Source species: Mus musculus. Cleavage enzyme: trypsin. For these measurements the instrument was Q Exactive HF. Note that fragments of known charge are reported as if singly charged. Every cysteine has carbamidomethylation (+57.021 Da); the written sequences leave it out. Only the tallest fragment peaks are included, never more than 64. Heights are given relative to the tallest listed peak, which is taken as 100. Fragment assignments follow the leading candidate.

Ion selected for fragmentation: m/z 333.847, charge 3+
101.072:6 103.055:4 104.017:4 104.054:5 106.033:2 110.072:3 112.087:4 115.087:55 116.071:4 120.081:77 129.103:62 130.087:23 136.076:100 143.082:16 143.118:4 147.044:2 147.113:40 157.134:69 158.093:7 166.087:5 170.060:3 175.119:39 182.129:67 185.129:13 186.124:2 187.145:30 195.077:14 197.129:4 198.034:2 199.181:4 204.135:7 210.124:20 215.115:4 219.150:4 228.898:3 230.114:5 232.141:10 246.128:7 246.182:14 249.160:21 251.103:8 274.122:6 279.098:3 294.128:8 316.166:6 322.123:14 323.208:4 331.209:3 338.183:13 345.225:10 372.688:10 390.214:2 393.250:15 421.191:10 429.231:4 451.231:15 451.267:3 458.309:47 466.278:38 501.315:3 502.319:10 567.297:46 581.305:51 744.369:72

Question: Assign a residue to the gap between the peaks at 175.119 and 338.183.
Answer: That is a gap of 163.064, so it matches tyrosine (Y) (residue mass 163.063).

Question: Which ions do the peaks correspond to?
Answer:
imm Y 136.076
y5 744.369
a2 115.087
y4 581.305
y1 175.119
y3 466.278
b2 143.082
y2 338.183
y5^2 372.688
y1-NH3 158.093
y6^2 429.231
imm R-NH3 112.087

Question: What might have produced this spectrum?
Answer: AAIYDKYR, confident, 99%

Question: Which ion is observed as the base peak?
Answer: It is imm Y at m/z 136.076: the immonium ion of tyrosine.

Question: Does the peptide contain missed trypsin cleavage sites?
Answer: 1 altogether: after K6.

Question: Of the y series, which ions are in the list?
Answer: y1, y2, y3, y4, y5 and y6.